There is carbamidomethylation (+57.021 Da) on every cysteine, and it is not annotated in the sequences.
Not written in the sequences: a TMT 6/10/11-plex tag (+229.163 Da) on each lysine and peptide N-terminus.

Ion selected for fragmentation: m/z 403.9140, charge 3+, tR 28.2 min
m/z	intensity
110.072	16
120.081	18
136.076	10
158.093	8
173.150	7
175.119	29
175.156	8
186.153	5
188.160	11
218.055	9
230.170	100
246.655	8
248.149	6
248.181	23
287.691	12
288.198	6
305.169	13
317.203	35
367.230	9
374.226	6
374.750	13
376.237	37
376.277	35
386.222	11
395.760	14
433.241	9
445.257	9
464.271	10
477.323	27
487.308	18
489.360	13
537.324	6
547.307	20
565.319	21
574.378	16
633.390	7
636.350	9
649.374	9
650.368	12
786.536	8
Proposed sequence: SFTAPTK (very strong, 99%)
Modifications: only the fixed ones | Error: +2.6 ppm | Backbone bonds with an ion: 6 of 6 | Source protein: Serine/threonine-protein kinase MRCK alpha (Cdc42bpa, O54874) | Residues: 1019-1025 | Species: Rattus norvegicus | Order not fixed by the main ion series: none
Assigned peaks:
mz,ion
376.277,y1
477.323,y2
574.378,y3
287.691,y3++
317.203,b1
464.271,b2
565.319,b3
636.350,b4
547.307,b3-H2O
537.324,a3
120.081,F immonium
230.170,intact tag

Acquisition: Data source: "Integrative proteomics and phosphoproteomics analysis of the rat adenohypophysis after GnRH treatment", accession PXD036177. Organism of origin: Rattus norvegicus. Recorded for this sample: material: adenohypophysis; multiplexed conditions: negative control and GnRH (gonadorelin) treated. The protease here was trypsin. Which instrument and fragmentation? Q Exactive HF and HCD.